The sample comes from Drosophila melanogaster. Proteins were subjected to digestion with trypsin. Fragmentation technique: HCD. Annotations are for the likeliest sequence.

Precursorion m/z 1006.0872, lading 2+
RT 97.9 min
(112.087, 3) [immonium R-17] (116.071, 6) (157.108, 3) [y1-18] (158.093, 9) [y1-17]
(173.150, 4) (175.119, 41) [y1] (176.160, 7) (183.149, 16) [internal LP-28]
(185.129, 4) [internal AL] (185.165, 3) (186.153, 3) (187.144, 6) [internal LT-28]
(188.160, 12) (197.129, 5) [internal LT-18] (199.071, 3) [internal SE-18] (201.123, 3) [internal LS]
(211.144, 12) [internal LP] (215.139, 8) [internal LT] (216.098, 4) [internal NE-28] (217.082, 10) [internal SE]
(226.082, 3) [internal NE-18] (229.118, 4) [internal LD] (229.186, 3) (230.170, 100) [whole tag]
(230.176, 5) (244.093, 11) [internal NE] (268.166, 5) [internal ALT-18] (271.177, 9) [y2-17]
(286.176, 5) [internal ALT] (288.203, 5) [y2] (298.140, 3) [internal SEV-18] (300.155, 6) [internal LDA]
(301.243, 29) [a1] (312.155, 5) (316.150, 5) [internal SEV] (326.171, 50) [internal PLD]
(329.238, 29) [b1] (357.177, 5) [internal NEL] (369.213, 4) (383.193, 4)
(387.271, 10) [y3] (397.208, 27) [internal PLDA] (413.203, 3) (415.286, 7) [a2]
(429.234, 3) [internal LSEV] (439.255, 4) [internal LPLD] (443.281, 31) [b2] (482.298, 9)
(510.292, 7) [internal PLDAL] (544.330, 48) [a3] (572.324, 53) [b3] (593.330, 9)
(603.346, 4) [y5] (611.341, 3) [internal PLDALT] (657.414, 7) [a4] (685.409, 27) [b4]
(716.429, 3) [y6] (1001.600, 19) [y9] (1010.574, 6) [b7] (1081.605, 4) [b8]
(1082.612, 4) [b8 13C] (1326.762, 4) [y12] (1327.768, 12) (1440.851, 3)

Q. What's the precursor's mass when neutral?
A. In daltons, 2010.160, from (m/z − 1.00728) × 2.

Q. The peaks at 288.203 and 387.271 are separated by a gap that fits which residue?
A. Subtraction gives 99.068, which matches the residue mass of valine (V) (99.068).

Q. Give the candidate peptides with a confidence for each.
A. (+229.16)-VNELPLDALTLSEVLR
Confidence: very high
Other possibilities: none close

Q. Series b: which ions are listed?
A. b1, b2, b3, b4, b7 and b8.

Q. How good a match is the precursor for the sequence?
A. We calculate m/z 1006.0855, so the error is +1.7 ppm.

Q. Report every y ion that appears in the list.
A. y1, y2, y3, y5, y6, y9 and y12.

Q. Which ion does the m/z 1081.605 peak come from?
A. The peak at m/z 1081.605 is the ion b8, which here means the first 8 residues (VNELPLDA), charge 1+.